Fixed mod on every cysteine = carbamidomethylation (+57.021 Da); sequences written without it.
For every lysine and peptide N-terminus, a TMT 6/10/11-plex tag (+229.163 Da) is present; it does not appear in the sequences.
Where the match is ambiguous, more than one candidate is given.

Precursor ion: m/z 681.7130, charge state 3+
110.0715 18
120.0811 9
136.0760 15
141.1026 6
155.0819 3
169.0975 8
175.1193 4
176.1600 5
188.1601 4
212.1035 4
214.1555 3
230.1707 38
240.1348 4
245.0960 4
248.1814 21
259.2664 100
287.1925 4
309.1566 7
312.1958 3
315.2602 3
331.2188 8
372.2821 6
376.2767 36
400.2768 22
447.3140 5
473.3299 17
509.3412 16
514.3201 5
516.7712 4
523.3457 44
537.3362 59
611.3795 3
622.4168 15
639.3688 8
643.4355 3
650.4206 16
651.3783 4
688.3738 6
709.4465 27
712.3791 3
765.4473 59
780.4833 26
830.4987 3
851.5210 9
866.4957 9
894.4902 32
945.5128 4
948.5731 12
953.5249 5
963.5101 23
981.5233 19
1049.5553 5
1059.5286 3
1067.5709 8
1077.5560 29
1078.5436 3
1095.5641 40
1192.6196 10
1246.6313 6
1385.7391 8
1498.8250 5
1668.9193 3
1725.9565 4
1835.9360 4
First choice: GLHIDESNPAASVFK
Assignment confidence: confident, 99%
Molecular formula: C86[13C]8H149N21[15N]2O27
Monoisotopic mass: 2042.1202 Da
Share of listed intensity explained: 69%
Bond coverage: 14 of 14
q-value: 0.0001
Taxon: Bacillus subtilis
Measured neutral mass: 2042.117 Da
Order not fixed by the main ion series: none
Peak assignments: {"b5": 765.4473, "b3": 537.3362, "y2": 523.3457, "b8": 1095.5641, "intact tag": 230.1707, "y1": 376.2767, "b6": 894.4902, "b8-H2O": 1077.5560, "y4": 709.4465, "y5": 780.4833, "b7-H2O": 963.5101, "b2": 400.2768, "b7": 981.5233, "imm(H)": 110.0715, "a3": 509.3412, "b4": 650.4206, "y3": 622.4168, "y7": 948.5731, "b9": 1192.6196, "imm(F)": 120.0811, "a6": 866.4957, "y6": 851.5210, "a8": 1067.5709, "int(PA)": 169.0975, "int(PA-CO)": 141.1026, "b10-NH3": 1246.6313, "a2": 372.2821, "a7": 953.5249, "int(PAA)": 240.1348, "b1": 287.1925, "int(NP)": 212.1035, "b8-NH3": 1078.5436}

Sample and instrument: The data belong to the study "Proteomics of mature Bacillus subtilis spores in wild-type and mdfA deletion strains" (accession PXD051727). The sample comes from Bacillus subtilis PY79. Recorded for this sample: strain: PY79; material: mature spores; extract: high pH reversed-phase peptide fraction; fraction: 5. Proteolysis was carried out with trypsin. Spectra from Orbitrap Fusion.